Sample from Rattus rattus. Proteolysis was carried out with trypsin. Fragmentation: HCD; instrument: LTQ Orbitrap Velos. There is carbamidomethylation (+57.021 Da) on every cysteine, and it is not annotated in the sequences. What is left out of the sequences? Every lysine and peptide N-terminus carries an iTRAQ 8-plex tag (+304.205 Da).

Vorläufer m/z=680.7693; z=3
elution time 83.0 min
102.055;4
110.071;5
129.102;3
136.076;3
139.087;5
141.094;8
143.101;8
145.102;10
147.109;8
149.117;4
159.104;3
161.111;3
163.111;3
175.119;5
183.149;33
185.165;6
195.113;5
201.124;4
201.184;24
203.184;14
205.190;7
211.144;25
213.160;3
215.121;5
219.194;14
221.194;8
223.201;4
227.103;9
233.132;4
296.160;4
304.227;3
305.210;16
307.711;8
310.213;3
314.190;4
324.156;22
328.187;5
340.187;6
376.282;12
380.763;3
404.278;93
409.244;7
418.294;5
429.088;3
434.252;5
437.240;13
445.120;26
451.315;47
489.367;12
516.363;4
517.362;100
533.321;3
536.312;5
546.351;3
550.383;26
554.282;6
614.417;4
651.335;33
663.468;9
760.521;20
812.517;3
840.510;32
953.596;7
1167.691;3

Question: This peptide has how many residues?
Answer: 13 residues long.

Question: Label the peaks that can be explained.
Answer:
y1: 451.315
y2: 550.383
y3: 663.468
y4: 760.521
y4^2+: 380.763
y12^3+: 546.351
b1: 404.278
b2: 517.362
b3: 614.417
b5: 840.510
b6: 953.596
b8: 1167.691
a1: 376.282
a2: 489.367
a5: 812.517
internal LP-CO: 183.149
internal LV-CO: 185.165
internal PP: 195.113
internal LP: 211.144
internal LV: 213.160
internal PE: 227.103
internal PLV: 310.213
internal PPE: 324.156
internal LVD: 328.187
internal PEL: 340.187
internal LPPE: 437.240
internal PPELV: 536.312
internal PELVD: 554.282
internal PPELVD: 651.335
immonium E: 102.055
cleaved tag: 305.210

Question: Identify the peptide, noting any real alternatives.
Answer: VLPPELVDLPLVK
Estimated confidence: secure, 99%